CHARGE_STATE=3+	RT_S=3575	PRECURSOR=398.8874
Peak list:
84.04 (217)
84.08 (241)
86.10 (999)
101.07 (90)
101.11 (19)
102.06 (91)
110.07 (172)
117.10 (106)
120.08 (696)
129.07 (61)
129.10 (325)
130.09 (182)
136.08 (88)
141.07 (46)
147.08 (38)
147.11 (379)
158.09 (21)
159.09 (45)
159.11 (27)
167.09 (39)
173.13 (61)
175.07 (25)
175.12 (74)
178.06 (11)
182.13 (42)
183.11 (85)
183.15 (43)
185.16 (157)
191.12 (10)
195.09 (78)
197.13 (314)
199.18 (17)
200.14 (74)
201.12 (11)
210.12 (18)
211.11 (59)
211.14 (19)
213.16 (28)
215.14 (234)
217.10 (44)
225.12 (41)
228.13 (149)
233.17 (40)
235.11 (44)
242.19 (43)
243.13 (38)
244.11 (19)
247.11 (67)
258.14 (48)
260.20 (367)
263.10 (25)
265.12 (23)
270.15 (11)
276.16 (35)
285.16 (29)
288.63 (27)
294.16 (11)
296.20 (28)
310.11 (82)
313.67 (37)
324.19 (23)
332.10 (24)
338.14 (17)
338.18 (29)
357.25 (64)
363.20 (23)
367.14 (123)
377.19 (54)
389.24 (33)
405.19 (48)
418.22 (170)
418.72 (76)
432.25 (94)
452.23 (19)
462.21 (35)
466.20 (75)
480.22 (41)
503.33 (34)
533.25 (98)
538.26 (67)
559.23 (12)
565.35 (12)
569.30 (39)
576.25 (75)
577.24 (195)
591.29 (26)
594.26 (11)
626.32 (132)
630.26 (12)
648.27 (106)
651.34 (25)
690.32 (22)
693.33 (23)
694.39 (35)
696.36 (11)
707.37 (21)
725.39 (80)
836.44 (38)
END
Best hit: ELVQVGHGDLK (prob. 99%)
Mods: none | Chemical formula: C52H87N15O17 | Calculated mass: 1193.6404 Da | Precursor mass error: -0.1 ppm | Bonds covered: 7 of 10 | Neutral mass: 1193.640 Da
Peak labels: 147.11 -> y1 | 260.20 -> y2 | 432.25 -> y4 | 569.30 -> y5 | 285.16 -> y5++ | 626.32 -> y6 | 313.67 -> y6++ | 725.39 -> y7 | 363.20 -> y7++ | 243.13 -> b2 | 129.10 -> y1-H2O | 130.09 -> y1-NH3 | 242.19 -> y2-H2O | 418.22 -> y8-H2O++ | 418.72 -> y8-NH3++ | 225.12 -> b2-H2O | 324.19 -> b3-H2O | 102.06 -> a1 | 215.14 -> a2 | 294.16 -> int(VGH) | 310.11 -> int(HGD) | 367.14 -> int(GHGD) | 84.04 -> immonium E-H2O | 84.08 -> immonium K-NH3 | 86.10 -> immonium L/I | 101.07 -> immonium Q | 101.11 -> immonium K | 110.07 -> immonium H

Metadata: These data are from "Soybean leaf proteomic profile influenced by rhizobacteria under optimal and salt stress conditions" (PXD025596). Source organism: Glycine max. Proteolysis: trypsin. Instrument used: Q Exactive HF.